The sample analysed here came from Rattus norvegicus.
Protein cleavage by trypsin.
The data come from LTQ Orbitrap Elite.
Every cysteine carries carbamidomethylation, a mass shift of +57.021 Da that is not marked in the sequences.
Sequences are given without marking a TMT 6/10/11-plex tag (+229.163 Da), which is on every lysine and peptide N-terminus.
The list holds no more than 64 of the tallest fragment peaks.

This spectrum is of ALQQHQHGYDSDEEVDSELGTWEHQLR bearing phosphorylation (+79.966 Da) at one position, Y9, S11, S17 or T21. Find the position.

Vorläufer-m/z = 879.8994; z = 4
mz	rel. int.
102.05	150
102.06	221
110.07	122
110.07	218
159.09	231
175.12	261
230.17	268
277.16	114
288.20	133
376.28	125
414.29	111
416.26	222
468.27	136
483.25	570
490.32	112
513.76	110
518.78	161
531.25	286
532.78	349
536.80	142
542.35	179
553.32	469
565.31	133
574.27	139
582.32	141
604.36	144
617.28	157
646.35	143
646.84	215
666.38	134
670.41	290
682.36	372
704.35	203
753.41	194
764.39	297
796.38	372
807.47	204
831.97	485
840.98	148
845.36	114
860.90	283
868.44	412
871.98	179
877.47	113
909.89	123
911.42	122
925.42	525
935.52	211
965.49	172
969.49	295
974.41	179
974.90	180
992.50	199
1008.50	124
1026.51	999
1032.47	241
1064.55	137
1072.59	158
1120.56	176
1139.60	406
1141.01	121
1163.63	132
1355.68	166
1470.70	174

So it is S11: ALQQHQHGYDS[Phospho]DEEVDSELGTWEHQLR. ion(s): b9 2+ at 646.84 and b10 2+ at 704.35 | fits: S11 | does not fit: Y9. A modification at S11 accounts for b14 2+ at 974.41, y11 at 1355.68 and y12 at 1470.70, whereas one at S17 does not. Take y7 at 969.49, y8 at 1026.51 and y9 at 1139.60: this evidence fits S11 and not T21.

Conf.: confident, 99%
Explained peaks:
m/z 102.06: E immonium
m/z 110.07: H immonium
m/z 159.09: W immonium
m/z 175.12: y1
m/z 230.17: cleaved tag
m/z 277.16: y4 2+
m/z 288.20: y2
m/z 414.29: b2
m/z 416.26: y3
m/z 468.27: b6 2+
m/z 513.76: y8 2+
m/z 536.80: b7 2+
m/z 542.35: b3
m/z 553.32: y4
m/z 565.31: b8 2+
m/z 646.84: b9 2+
m/z 670.41: b4
m/z 682.36: y5
m/z 704.35: b10 2+
m/z 796.38: b12-H3PO4 2+
m/z 807.47: b5
m/z 845.36: b12 2+
m/z 860.90: b13-H3PO4 2+
m/z 868.44: y6
m/z 909.89: b13 2+
m/z 925.42: b14-H3PO4 2+
m/z 935.52: b6
m/z 969.49: y7
m/z 974.41: b14 2+
m/z 1008.50: y8-H2O
m/z 1026.51: y8
m/z 1032.47: b16-H3PO4 2+
m/z 1072.59: b7
m/z 1139.60: y9
m/z 1355.68: y11
m/z 1470.70: y12